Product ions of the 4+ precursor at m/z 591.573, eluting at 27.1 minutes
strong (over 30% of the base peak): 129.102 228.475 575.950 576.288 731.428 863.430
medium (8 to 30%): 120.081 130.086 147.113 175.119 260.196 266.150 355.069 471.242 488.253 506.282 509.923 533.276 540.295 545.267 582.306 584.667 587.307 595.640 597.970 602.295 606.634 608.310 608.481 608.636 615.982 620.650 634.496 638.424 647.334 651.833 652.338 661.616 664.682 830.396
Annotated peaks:
147.113 y1 +K
260.196 y2 +L
638.424 y6
608.310 b10²⁺
651.833 b11²⁺ +S
533.276 b14³⁺ +HSA
863.430 b15²⁺ +Q
575.950 b15³⁺
129.102 y1-H2O
130.086 y1-NH3
587.307 precursor-NH3⁴⁺
266.150 internal-PPA
576.288 b15³⁺ 13C
652.338 b11²⁺ 13C
Best match: RRPSVPQEQHSHSAQPPALLK, high
Calculated monoisotopic mass: 2362.2618 Da
Share of listed intensity explained: 41%
Order not shown by the fragments: R1-H10, H12-A14, P16-L19

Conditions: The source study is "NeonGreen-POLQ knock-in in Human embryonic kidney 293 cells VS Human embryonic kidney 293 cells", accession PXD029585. Sample: Homo sapiens. Conditions of this sample: strain: HEK-293T; material: nuclear extract; extract: mNeonGreen-Trap immunoprecipitation. Peptides were generated by digestion with trypsin. Acquisition details: instrument Orbitrap Exploris 480, fragmentation HCD.